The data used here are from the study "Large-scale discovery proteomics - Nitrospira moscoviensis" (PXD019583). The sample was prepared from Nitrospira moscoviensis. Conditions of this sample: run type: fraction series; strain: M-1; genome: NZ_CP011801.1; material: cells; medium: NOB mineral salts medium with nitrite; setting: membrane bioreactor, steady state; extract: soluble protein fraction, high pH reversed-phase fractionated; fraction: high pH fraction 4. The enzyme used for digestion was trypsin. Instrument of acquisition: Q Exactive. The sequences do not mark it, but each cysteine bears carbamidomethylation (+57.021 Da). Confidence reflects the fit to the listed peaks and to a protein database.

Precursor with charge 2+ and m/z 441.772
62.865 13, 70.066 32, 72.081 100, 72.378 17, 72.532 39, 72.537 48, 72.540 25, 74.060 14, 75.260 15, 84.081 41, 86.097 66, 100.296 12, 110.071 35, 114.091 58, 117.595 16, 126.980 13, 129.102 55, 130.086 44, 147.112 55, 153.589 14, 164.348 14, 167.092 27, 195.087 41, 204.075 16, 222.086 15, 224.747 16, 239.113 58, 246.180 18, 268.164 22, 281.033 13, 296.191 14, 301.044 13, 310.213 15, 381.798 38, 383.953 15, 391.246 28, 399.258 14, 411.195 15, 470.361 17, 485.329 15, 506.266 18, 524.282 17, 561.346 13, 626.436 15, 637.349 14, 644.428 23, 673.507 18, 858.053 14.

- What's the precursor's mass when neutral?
  Taking the proton mass 1.00728 off the m/z and then multiplying by 2 gives 881.529 Da.

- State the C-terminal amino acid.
  That is lysine (K).

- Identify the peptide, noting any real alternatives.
  THATLLVK, probability 99%

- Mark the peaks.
  immonium V (72.081); a1 (74.060); immonium K-NH3 (84.081); immonium L/I (86.097); immonium H (110.071); y1-H2O (129.102); y1-NH3 (130.086); y1 (147.112); b2 (239.113); y2 (246.180); y7(2+) (391.246); ATLL internal (399.258); b4 (411.195); b5-H2O (506.266); b5 (524.282); y6 (644.428)

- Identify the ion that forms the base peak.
  That peak, m/z 72.081, is immonium V: the immonium ion of valine.

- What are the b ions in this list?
  b2, b4 and b5.